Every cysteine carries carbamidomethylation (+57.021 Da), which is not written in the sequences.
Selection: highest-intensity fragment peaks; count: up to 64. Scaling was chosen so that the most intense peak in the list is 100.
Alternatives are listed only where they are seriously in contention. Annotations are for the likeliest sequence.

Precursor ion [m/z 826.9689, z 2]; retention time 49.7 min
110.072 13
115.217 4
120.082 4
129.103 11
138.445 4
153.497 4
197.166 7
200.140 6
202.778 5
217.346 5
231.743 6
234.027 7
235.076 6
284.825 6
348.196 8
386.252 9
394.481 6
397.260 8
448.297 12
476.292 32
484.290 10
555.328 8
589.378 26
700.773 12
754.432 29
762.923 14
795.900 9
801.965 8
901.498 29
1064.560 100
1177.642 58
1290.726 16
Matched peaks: 397.260 y3, 484.290 y4, 555.328 y5, 754.432 y7, 901.498 y8, 1064.560 y9, 1177.642 y10, 1290.726 y11, 762.923 y13++, 200.140 b2, 476.292 b4, 589.378 b5, 129.103 y1-H2O, 448.297 a4, 348.196 int. AYL, 110.072 immonium H, 120.082 immonium F
Possible sequences:
1) KAYLIYFQAASHLK | almost certain
PTMs: none
Molecular formula: C80H121N19O19
Theoretical neutral mass: 1651.9086 Da
Intensity explained: 80%
Bond coverage: 10 of 13
Protein: Receptor-type tyrosine-protein phosphatase U (PTPRU, Q92729)
Protein positions: 700-713
Observed mass: 1651.923 Da
Residues whose order the peaks leave open: Q8-A9, H12-K14

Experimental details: The sample was obtained from Homo sapiens. The digesting enzyme was trypsin. Frag. method: HCD.